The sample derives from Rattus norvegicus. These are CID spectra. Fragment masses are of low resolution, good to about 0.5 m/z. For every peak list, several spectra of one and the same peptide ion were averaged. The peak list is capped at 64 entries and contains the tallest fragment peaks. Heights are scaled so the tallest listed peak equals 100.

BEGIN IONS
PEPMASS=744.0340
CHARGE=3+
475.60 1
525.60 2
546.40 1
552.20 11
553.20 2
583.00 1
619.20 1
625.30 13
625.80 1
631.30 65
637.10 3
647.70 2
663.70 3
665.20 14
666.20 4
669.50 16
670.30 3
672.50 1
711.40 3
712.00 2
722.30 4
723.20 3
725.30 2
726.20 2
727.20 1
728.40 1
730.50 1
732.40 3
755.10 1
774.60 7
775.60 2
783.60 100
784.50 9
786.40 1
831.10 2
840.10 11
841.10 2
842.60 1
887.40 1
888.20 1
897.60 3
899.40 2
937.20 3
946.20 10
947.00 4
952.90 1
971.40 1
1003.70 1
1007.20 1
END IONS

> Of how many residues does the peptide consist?
20 residues.

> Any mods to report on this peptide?
Yes, record cyclisation to pyroglutamate on Q1.

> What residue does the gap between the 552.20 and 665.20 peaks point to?
Observed 113.00, residue mass 113.08, matched to leucine or isoleucine (L/I).

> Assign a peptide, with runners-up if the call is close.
{"Q[Gln->pyro-Glu]IDPDLGSQEDFKDLLQSAK": "99%"}

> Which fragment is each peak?
- 711.40: y12++
- 783.60: y14++
- 840.10: y15++
- 897.60: y16++
- 946.20: y17++
- 631.30: y17+++
- 669.50: y18+++
- 552.20: b5
- 665.20: b6
- 722.30: b7
- 625.30: y17-H2O+++ or y17-NH3+++
- 553.20: b5 iso1
- 666.20: b6 iso1
- 723.20: b7 iso1

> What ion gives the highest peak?
The annotation at m/z 783.60 is y14++, which stands for the last 14 residues (GSQEDFKDLLQSAK), charge 2+.

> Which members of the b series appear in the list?
b5, b6 and b7.

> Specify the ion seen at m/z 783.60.
m/z 783.60 is due to y14++, that is, the last 14 residues (GSQEDFKDLLQSAK), charge 2+.

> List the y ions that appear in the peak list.
y12, y14, y15, y16, y17 and y18.